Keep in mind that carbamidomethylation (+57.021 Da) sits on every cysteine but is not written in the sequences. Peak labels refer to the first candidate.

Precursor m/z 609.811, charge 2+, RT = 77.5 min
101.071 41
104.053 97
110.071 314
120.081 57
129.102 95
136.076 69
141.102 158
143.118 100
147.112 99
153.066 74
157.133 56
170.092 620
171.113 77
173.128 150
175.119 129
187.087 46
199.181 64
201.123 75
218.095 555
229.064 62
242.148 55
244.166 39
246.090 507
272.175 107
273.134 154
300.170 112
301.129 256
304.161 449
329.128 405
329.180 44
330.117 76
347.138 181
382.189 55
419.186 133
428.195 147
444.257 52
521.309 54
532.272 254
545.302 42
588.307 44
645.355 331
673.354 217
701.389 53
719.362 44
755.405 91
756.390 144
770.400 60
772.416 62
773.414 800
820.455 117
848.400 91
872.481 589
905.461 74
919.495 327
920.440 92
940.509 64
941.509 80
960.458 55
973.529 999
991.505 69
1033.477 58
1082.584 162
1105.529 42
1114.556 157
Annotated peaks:
- 101.071: Imm-Q
- 104.053: Imm-M
- 173.128: int(TV-28)
- 175.119: y1
- 201.123: int(TV)
- 218.095: a2
- 229.064: b2-17
- 242.148: int(QI)
- 246.090: b2
- 304.161: y2
- 329.128: b3-18
- 329.180: int(TVQ)
- 347.138: b3
- 419.186: y3
- 428.195: b4-18
- 532.272: y4
- 645.355: y5
- 755.405: y6-18
- 756.390: y6-17
- 773.414: y6
- 872.481: y7
- 973.529: y8
Proposed peptide: NMTVQILDER 0.99
Mods: none | Formula: C50H87N15O18S | Matched intensity: 57% | Bonds covered: 8 of 9 | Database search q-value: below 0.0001
Probably mixed in: HYVGLEGFGIK [z=2] - y1 147.112, b2 301.129, y5 521.309, y8 820.455, b9 960.458, y10 1082.584

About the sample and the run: Protease for the digest: trypsin. Instrument: Orbitrap Exploris 480, HCD.